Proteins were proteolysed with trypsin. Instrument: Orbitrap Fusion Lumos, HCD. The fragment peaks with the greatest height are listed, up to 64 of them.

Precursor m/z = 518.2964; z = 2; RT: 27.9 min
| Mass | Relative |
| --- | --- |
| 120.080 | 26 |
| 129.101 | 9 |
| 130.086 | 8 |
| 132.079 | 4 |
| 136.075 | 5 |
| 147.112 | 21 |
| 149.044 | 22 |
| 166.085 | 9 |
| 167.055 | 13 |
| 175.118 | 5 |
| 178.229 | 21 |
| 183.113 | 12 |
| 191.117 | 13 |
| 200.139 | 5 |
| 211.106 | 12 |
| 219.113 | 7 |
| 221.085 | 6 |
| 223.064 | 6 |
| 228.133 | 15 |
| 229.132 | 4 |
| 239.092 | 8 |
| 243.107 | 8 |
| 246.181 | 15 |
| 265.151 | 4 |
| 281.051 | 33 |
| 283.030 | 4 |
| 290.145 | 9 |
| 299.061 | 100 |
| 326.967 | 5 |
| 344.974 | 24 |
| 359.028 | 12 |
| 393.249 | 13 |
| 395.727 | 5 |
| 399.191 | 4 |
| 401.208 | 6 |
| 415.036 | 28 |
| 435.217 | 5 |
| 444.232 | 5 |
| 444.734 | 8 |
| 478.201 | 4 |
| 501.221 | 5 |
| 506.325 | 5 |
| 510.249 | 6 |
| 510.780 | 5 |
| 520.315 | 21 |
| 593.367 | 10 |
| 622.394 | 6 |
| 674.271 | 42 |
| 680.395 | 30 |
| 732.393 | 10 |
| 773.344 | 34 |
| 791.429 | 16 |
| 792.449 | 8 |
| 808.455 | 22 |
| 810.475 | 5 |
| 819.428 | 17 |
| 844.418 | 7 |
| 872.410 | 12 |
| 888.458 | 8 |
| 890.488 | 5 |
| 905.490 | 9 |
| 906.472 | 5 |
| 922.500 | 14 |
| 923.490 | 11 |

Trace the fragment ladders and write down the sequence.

From precursor m/z 518.2964 and charge 2+, the neutral mass comes to 1034.578 Da.

y ladder as read from the C-terminus, with water plus a proton (19.018) as the base:
y1 147.112: +128.094 = K
y2 246.181: +99.069 = V
y3 393.249: +147.068 = F
y5 593.367: +200.118 = a gap (could be L/I + S, or T + V, in either order)
y6 680.395: +87.028 = S
y7 808.455: +128.060 = Q
y8 922.500: +114.045 = N
From the last y ion up to MH+: 113.09 = L/I

Putting the steps together: LNQS(200.118 Da)FVK. This is not a full sequence. Each L may be isoleucine.

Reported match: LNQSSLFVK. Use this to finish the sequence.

200.118 = SL (calculated 200.116)
The whole peptide comes to 1034.576 Da, against 1034.578 measured.

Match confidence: 99%
Assigned peaks: {"y(6)": 680.40, "immonium F": 120.08, "y(7)": 808.46, "y(1)": 147.11, "y(7)-NH3": 791.43, "y(2)": 246.18, "b(2)": 228.13, "y(8)": 922.50, "y(3)": 393.25, "b(2)-NH3": 211.11, "y(5)": 593.37, "y(1)-H2O": 129.10, "y(1)-NH3": 130.09, "a(2)": 200.14, "y(7)-H2O++": 395.73}